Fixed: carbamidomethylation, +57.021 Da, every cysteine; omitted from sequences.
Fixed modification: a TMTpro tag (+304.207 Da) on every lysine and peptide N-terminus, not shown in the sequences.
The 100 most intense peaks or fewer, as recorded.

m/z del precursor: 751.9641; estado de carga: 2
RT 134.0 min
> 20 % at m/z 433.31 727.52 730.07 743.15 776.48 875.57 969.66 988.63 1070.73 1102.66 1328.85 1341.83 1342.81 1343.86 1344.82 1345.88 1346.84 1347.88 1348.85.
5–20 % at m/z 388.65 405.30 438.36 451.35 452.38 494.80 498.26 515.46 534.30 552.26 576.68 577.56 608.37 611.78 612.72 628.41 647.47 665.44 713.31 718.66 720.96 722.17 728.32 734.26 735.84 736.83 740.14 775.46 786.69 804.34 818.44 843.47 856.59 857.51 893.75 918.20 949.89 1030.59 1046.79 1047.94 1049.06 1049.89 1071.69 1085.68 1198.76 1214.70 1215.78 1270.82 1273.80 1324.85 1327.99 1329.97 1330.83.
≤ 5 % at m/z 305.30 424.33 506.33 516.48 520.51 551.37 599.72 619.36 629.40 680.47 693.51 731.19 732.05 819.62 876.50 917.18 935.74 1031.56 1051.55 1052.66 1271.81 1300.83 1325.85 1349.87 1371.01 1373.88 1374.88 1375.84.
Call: QTLEVINLLR
Confidence: confident, 99%
Modified residues: only the fixed ones | Elemental formula: C61[13C]7H120N16[15N]2O19 | Calculated monoisotopic mass: 1501.9153 Da | Error: -1.1 ppm | Matched intensity: 33% | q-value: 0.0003 | From protein: Kelch-like protein 20 (KLHL20, Q9Y2M5) | Position in protein: 53-62 | Species: Homo sapiens | Observed mass: 1501.914 Da
Fragment assignments:
a1 405.30
b1 433.31
a2 506.33
y4 515.46
b2 534.30
a3 619.36
y5 628.41
b3 647.47
y6 727.52
parent-H2O 2+ 743.15
b4 776.48
y7 856.59
b5 875.57
b5 iso1 876.50
y8 969.66
b6 988.63
y9 1070.73
y9 iso1 1071.69
b7-NH3 1085.68
b7 1102.66
b8-NH3 1198.76
b8 1215.78
a9 1300.83
b9 1328.85
b9 iso1 1329.97

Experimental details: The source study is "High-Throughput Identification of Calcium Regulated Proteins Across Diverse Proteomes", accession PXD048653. The sample originates from Homo sapiens. Recorded for this sample: strain: HEK293T; material: cell lysate, soluble fraction after heating; treatment: thermal gradient 42-62 °C (PISA); fraction: 2. Digestion was done with trypsin. Precursors were fragmented using CID; instrument: Orbitrap Eclipse. Fragment tolerance: 0.5 m/z.